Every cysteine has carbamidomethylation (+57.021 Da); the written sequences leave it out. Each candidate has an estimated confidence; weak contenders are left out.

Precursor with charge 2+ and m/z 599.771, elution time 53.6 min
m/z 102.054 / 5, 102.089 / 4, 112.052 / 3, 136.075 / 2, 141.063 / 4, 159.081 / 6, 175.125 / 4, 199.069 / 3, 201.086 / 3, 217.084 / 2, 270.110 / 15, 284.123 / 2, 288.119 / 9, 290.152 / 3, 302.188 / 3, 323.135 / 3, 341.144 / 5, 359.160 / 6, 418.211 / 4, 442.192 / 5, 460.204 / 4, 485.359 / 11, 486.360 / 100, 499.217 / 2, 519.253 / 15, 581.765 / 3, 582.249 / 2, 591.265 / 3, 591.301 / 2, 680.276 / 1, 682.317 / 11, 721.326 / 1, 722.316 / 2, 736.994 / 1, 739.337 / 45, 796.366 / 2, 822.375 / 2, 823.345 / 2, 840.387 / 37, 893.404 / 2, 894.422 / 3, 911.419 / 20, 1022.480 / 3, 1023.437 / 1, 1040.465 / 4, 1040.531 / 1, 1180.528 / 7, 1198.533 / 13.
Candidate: ASEATGYTQDR (prob. 99%)
Modified residues: none
Molecular formula: C48H75N15O21
Backbone bonds with an ion: 6 of 10
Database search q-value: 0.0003
Neutral mass: 1197.527 Da
Stretches of unproven order: A1-S2, T8-R11
Peak labels: 519.253 -> y4+, 682.317 -> y5+ +Y, 739.337 -> y6+ +G, 840.387 -> y7+ +T, 911.419 -> y8+ +A, 1040.465 -> y9+ +E, 288.119 -> b3+ +ASE, 359.160 -> b4+ +A, 460.204 -> b5+ +T, 721.326 -> y6-H2O+, 722.316 -> y6-NH3+, 822.375 -> y7-H2O+, 893.404 -> y8-H2O+, 1023.437 -> y9-NH3+, 270.110 -> b3-H2O+, 341.144 -> b4-H2O+, 442.192 -> b5-H2O+, 499.217 -> b6-H2O+, 1198.533 -> prec+, 201.086 -> internal EA, 217.084 -> internal SE, 102.054 -> imm(E), 136.075 -> imm(Y)

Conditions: The peptides result from digestion with trypsin. The instrument in this experiment was TripleTOF 5600.